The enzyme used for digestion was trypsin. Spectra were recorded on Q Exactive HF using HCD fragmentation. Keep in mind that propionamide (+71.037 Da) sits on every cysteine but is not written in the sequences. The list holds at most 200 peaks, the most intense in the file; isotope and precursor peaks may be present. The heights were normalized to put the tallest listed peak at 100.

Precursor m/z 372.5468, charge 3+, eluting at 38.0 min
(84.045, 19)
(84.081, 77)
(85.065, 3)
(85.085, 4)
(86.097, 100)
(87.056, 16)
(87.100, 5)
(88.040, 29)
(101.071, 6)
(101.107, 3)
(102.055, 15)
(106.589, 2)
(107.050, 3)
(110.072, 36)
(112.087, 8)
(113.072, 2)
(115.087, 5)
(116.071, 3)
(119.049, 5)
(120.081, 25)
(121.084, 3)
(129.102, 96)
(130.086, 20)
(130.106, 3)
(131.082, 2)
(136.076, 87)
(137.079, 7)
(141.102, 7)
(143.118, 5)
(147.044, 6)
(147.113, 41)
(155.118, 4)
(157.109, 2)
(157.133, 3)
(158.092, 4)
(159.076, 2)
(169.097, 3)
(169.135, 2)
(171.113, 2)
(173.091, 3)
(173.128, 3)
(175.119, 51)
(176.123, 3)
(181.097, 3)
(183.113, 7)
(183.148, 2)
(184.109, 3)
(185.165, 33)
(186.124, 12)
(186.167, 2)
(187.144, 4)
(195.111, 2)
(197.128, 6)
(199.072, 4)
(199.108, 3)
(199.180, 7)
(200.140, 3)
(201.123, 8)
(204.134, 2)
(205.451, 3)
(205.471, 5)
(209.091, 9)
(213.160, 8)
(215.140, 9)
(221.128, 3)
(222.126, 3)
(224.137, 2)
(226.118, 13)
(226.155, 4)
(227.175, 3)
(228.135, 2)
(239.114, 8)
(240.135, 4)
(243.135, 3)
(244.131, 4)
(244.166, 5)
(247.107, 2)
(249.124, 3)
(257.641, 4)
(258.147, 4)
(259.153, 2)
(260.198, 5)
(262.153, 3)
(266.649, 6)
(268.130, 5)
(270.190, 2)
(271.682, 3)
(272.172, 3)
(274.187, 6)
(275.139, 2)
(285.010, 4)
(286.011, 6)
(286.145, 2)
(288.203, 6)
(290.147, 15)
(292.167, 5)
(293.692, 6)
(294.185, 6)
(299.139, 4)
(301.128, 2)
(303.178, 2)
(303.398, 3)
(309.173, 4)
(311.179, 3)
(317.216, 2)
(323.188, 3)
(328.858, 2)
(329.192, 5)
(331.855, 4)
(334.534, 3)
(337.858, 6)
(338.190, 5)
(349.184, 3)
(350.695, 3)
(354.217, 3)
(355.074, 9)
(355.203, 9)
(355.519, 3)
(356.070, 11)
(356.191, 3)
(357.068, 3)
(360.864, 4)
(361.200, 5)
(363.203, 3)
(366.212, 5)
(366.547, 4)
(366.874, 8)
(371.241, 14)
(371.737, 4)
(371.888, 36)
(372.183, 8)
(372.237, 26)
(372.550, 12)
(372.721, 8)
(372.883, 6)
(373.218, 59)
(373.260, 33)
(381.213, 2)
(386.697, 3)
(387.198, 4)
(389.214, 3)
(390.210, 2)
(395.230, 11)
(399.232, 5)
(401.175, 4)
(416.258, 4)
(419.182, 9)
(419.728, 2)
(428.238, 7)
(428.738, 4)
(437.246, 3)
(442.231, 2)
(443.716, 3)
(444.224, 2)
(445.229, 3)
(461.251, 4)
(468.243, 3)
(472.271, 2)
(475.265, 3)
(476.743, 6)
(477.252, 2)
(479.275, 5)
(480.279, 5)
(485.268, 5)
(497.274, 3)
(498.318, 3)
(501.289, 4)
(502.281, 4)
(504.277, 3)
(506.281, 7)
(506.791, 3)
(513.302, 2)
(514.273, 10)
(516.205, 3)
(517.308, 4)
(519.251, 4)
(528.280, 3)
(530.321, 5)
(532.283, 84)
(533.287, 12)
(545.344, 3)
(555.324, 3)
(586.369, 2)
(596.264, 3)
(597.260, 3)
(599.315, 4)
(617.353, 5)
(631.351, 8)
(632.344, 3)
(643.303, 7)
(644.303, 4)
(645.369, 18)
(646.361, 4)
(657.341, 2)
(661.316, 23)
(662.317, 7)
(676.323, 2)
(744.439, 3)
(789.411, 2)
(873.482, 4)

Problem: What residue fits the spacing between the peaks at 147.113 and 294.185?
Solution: A difference of 147.072 is observed; it matches phenylalanine (F), residue mass 147.068.

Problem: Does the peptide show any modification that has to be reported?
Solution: No modification to report.

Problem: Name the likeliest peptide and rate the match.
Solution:
#1 NKEIVHTFK - 0.99

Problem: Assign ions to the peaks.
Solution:
ion	m/z
imm(E-H2O)	84.045
imm(K-NH3)	84.081
imm(K-NH3) isotope	85.085
imm(L/I)	86.097
a1	87.056
imm(L/I) isotope	87.100
imm(K)	101.107
imm(E)	102.055
imm(H)	110.072
b2-H2O²⁺	113.072
imm(F)	120.081
imm(F) isotope	121.084
y1-H2O	129.102
y1-NH3	130.086
y1-H2O isotope	130.106
y1	147.113
b2-NH3	226.118
b4²⁺	243.135
y4-H2O²⁺	257.641
y4²⁺	266.649
y2	294.185
b6²⁺	361.200
precursor-NH3³⁺	366.874
y3	395.230
y7-H2O²⁺	428.238
y7-H2O²⁺ isotope	428.738
y7²⁺	437.246
b4-NH3	468.243
b8-NH3²⁺	476.743
b4	485.268
y8²⁺	501.289
y4-H2O	514.273
y4	532.283
y4 isotope	533.287
y5	631.351
y6	744.439
y7	873.482

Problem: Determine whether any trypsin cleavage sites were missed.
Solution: 1, after K2.

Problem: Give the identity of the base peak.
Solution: m/z 86.097 is due to imm(L/I), that is, the immonium ion of leucine or isoleucine.

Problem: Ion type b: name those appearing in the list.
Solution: b4 and b6.